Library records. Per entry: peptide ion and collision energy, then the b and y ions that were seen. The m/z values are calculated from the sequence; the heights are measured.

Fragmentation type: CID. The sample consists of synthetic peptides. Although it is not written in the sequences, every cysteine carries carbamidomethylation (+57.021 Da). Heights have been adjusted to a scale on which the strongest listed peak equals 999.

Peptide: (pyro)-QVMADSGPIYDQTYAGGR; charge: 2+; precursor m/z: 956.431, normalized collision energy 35
289.16:80 [y3+]
342.15:110 [b3+]
360.20:310 [y4+]
413.19:90 [b4+]
515.73:50 [y9++]
523.26:250 [y5+]
528.21:160 [b5+]
572.28:40 [y10++]
615.24:509 [b6+]
620.80:70 [y11++]
624.31:240 [y6+]
649.31:150 [y12++]
672.27:180 [b7+]
692.83:100 [y13++]
750.34:290 [y14++]
752.37:200 [y7+]
769.32:140 [b8+]
785.86:320 [y15++]
851.38:330 [y16++]
867.40:909 [y8+]
882.40:400 [b9+]
900.91:140 [y17++]
1030.46:999 [y9+]
1045.47:340 [b10+]
1143.54:80 [y10+]
1160.49:70 [b11+]
1240.60:390 [y11+]
1288.55:80 [b12+]
1297.62:420 [y12+]
1384.65:140 [y13+]
1389.60:150 [b13+]
1499.68:70 [y14+]
1552.66:80 [b14+]
1570.71:20 [y15+]
1623.70:140 [b15+]
1680.72:30 [b16+]
1701.75:50 [y16+]
1737.74:60 [b17+]

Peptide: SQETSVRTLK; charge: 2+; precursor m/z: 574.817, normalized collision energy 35
216.10:360 [b2+]
260.20:50 [y2+]
345.14:210 [b3+]
352.23:20 [y6++]
361.24:130 [y3+]
394.70:30 [b7++]
402.75:60 [y7++]
445.22:100 [b8++]
446.19:80 [b4+]
467.27:250 [y8++]
501.76:110 [b9++]
517.35:430 [y4+]
531.30:240 [y9++]
533.22:100 [b5+]
616.41:210 [y5+]
632.29:30 [b6+]
703.45:490 [y6+]
788.39:220 [b7+]
804.49:919 [y7+]
889.44:200 [b8+]
933.54:999 [y8+]
1002.52:679 [b9+]

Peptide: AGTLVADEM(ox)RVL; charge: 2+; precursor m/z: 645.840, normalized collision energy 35
230.11:12 [b3+]
231.17:23 [y2+]
343.20:58 [b4+]
387.27:46 [y3+]
425.21:23 [y7++]
442.27:151 [b5+]
474.74:12 [y8++]
513.30:81 [b6+]
531.29:558 [y9++]
534.31:58 [y4+]
580.29:999 [b11++]
581.81:35 [y10++]
610.32:35 [y11++]
628.33:105 [b7+]
663.35:70 [y5+]
757.37:23 [b8+]
778.38:209 [y6+]
849.41:500 [y7+]
904.41:35 [b9+]
948.48:163 [y8+]
1060.51:58 [b10+]
1061.57:35 [y9+]
1159.58:12 [b11+]

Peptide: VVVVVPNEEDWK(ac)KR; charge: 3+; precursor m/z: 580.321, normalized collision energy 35
199.14:70 [b2+]
298.21:40 [b3+]
397.28:40 [b4+]
496.35:40 [b5+]
573.78:20 [y8++]
622.31:170 [y9++]
671.84:140 [y10++]
721.38:250 [y11++]
770.91:999 [y12++]
820.44:10 [y13++]

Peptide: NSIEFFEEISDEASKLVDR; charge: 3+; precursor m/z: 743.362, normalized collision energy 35
315.17:60 [b3+]
444.21:20 [b4+]
516.77:20 [y9++]
560.29:30 [y10++]
616.83:20 [y11++]
681.35:30 [y12++]
717.43:10 [y6+]
819.40:210 [y14++]
892.94:410 [y15++]
957.46:999 [y16++]
1014.00:529 [y17++]
1057.52:30 [y18++]

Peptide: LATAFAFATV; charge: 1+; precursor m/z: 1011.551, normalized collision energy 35
437.24:38 [y4+]
504.28:58 [b5+]
508.28:96 [y5+]
575.32:173 [b6+]
655.34:77 [y6+]
722.39:480 [b7+]
726.38:58 [y7+]
793.42:999 [b8+]
827.43:58 [y8+]
894.47:999 [b9+]
898.47:230 [y9+]

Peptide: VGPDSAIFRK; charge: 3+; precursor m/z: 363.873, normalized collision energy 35
157.10:110 [b2+]
282.19:20 [y4++]
418.73:10 [y7++]
450.28:40 [y3+]
467.26:809 [y8++]
495.77:999 [y9++]
563.37:10 [y4+]

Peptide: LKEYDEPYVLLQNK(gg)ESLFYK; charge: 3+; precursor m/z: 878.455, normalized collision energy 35
285.67:10 [y4++]
310.18:70 [y2+]
371.23:40 [b3+]
389.68:10 [b6++]
457.24:150 [y3+]
514.77:40 [y7++]
534.29:40 [b4+]
569.28:50 [b9++]
570.33:80 [y4+]
571.80:80 [y8++]
625.82:60 [b10++]
635.82:20 [y9++]
649.32:190 [b5+]
657.36:180 [y5+]
682.36:30 [b11++]
692.37:180 [y10++]
746.39:30 [b12++]
748.91:130 [y11++]
778.36:150 [b6+]
786.40:200 [y6+]
798.44:70 [y12++]
803.41:50 [b13++]
924.48:50 [b14++]
928.50:290 [y14++]
989.00:30 [b15++]
993.02:150 [y15++]
1028.54:130 [y7+]
1032.52:40 [b16++]
1038.48:100 [b8+]
1050.54:120 [y16++]
1089.06:80 [b17++]
1132.07:340 [y17++]
1137.55:250 [b9+]
1142.58:220 [y8+]
1162.59:180 [b18++]
1196.59:999 [y18++]
1244.13:80 [b19++]
1250.63:230 [b10+]
1260.64:10 [y19++]
1270.64:180 [y9+]
1363.71:130 [b11+]
1383.73:140 [y10+]
1491.77:40 [b12+]
1496.81:70 [y11+]
1595.88:10 [y12+]

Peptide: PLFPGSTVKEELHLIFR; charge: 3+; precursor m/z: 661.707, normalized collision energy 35
211.14:70 [b2+]
358.21:80 [b3+]
435.27:20 [y3+]
455.27:20 [b4+]
528.80:20 [y8++]
548.36:30 [y4+]
592.84:50 [y9++]
599.32:10 [b6+]
642.38:10 [y10++]
649.85:50 [b12++]
685.41:40 [y5+]
718.38:20 [b13++]
736.42:10 [y12++]
764.93:50 [y13++]
774.92:20 [b14++]
798.50:30 [y6+]
799.43:10 [b8+]
813.45:999 [y14++]
886.99:669 [y15++]
927.53:20 [b9+]
943.53:90 [y16++]
1056.57:20 [b10+]